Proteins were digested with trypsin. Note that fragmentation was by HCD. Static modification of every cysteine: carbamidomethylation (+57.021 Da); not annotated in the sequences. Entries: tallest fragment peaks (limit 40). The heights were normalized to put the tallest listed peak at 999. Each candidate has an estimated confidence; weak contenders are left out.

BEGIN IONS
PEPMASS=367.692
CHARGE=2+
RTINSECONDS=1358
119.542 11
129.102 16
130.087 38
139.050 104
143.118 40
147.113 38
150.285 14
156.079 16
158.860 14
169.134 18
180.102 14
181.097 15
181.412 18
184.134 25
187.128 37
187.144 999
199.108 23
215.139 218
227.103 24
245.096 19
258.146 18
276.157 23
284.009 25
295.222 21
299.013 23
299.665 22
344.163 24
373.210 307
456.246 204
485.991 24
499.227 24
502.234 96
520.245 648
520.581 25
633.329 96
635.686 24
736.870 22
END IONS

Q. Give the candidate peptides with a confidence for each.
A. TLM[+15.9949]PEK, 99%

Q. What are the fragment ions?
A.
129.102  y1-H2O
130.087  y1-NH3
147.113  y1
187.144  a2
199.108  internal PE-CO
215.139  b2
227.103  internal PE
245.096  internal M[+15.9949]P
258.146  y2-H2O
276.157  y2
344.163  b3-H2O
373.210  y3
456.246  y4-CH4SO
502.234  y4-H2O
520.245  y4
633.329  y5